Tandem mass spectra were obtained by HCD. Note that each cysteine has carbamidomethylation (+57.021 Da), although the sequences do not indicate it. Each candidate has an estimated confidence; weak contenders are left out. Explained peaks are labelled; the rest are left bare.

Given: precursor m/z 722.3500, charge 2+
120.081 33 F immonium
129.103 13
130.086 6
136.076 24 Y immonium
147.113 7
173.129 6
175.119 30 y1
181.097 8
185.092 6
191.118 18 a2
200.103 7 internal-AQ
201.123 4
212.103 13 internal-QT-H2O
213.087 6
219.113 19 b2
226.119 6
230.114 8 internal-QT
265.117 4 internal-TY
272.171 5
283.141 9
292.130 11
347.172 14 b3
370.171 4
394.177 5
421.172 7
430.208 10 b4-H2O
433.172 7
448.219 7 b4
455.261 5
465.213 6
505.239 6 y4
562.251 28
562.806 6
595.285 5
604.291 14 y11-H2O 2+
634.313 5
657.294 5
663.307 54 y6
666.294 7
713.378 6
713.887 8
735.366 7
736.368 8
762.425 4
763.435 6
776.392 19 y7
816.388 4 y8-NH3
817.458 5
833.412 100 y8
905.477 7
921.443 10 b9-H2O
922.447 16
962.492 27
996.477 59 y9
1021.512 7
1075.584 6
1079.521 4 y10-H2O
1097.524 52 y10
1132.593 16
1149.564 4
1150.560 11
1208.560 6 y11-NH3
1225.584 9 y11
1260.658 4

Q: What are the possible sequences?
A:
- FAQTYGLTGSQDR (near certain)

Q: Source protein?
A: Ubiquitin-like modifier-activating enzyme 1 (UBA1, P22314), residues 772 to 784.

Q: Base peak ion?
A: m/z 833.412 represents y8, namely the last 8 residues (GLTGSQDR), charge 1+.

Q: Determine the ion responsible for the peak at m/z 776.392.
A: m/z 776.392 is y7: the last 7 residues (LTGSQDR), charge 1+.